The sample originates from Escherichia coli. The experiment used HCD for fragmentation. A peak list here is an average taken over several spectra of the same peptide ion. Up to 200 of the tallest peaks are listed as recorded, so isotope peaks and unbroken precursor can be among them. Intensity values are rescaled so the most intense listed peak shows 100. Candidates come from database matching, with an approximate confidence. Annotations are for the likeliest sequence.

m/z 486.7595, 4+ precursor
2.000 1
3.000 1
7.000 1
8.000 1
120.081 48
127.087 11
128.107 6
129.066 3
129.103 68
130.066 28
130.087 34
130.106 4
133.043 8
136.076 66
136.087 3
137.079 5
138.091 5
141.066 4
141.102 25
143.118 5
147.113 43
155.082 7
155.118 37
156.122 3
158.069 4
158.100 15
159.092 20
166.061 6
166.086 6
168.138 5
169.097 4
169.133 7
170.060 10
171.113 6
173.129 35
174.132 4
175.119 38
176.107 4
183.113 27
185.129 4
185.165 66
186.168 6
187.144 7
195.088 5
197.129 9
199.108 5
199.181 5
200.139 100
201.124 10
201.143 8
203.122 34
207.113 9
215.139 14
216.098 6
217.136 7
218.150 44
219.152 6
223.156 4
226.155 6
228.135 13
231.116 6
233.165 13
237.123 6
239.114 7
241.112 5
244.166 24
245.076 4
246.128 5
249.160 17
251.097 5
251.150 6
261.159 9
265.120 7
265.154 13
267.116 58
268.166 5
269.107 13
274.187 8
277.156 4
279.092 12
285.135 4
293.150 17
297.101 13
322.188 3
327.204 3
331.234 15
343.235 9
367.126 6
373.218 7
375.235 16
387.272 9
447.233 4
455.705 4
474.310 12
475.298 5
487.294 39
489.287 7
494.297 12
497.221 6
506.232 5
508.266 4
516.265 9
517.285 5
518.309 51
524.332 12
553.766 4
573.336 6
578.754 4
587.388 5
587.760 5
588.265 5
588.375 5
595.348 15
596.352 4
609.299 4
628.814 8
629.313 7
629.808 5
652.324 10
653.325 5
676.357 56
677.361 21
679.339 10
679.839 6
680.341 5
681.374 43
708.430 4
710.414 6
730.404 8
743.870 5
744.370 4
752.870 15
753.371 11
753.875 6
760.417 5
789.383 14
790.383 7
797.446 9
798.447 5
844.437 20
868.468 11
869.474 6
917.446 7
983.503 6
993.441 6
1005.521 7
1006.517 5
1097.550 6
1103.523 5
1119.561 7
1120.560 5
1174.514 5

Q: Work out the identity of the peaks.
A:
ion	m/z
y1	147.113
y2	218.150
y3	331.234
y4	494.297
y5	595.348
y6	708.430
y7	868.468
y8	1005.521
y9	1119.561
y10++	628.814
y11++	679.339
y12++	752.870
b2	228.135
b3	327.204
y1-H2O	129.103
y1-NH3	130.087
y2-NH3	201.124
y12-H2O++	743.870
a2	200.139
imm(F)	120.081
imm(C(cam))	133.043
imm(Y)	136.076
y1-H2O M+1	130.106
imm(Y) M+1	137.079
a2 M+1	201.143
y2 M+1	219.152
y5 M+1	596.352
y10++ M+1	629.313
y10++ M+2	629.808
y11++ M+1	679.839
y11++ M+2	680.341
y12-H2O++ M+1	744.370
y12++ M+1	753.371
y12++ M+2	753.875
y7 M+1	869.474
y8 M+1	1006.517
y9 M+1	1120.560

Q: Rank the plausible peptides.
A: NIVIFTHNHC[Carbamidomethyl]LTYIAK
Reliability: confident
Could also be: nothing close

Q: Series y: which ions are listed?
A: y1, y2, y3, y4, y5, y6, y7, y8, y9, y10, y11 and y12.